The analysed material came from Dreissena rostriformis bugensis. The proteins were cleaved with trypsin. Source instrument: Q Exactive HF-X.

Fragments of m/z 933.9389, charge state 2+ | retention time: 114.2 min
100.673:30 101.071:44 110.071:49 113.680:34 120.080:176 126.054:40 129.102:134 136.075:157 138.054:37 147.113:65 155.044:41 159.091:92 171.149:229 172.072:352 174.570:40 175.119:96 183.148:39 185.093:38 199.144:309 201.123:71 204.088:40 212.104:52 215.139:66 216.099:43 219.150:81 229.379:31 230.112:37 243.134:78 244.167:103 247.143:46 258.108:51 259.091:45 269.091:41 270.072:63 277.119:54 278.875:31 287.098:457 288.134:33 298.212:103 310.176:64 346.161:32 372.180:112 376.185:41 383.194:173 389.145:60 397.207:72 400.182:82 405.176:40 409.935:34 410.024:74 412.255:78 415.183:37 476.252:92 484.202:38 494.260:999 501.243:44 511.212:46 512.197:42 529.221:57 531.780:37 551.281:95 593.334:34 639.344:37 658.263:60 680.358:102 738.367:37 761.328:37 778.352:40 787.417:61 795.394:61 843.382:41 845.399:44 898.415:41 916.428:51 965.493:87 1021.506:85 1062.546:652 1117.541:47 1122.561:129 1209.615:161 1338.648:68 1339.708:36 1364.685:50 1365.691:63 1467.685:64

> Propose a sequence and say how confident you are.
NGDIEEFPGLDSVPSYK (firm)

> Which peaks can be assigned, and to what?
494.260 [y4]; 1062.546 [y10]; 287.098 [b3]; 172.072 [b2]; 120.080 [imm F]; 383.194 [int PGLD]; 1209.615 [y11]; 136.075 [imm Y]; 129.102 [y1-H2O]; 680.358 [y6]; 476.252 [y4-H2O]; 965.493 [y9]; 400.182 [b4]; 243.134 [int IE]; 397.207 [y3]; 1338.648 [y12]; 215.139 [int IE-CO]; 147.113 [y1]; 1467.685 [y13]; 310.176 [y2]; 270.072 [b3-NH3]; 795.394 [y7]; 658.263 [b6]; 529.221 [b5]; 277.119 [int EF]; 511.212 [b5-H2O]; 259.091 [int EE]; 512.197 [b5-NH3]; 269.091 [b3-H2O]; 155.044 [b2-NH3]; 778.352 [y7-NH3]; 185.093 [int PS]; 415.183 [int GDIE]; 531.780 [y10 2+]; 593.334 [y5]

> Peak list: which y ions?
y1, y2, y3, y4, y5, y6, y7, y9, y10, y11, y12 and y13.

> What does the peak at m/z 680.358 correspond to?
The peak at m/z 680.358 belongs to y6, i.e. the last 6 residues (SVPSYK), charge 1+.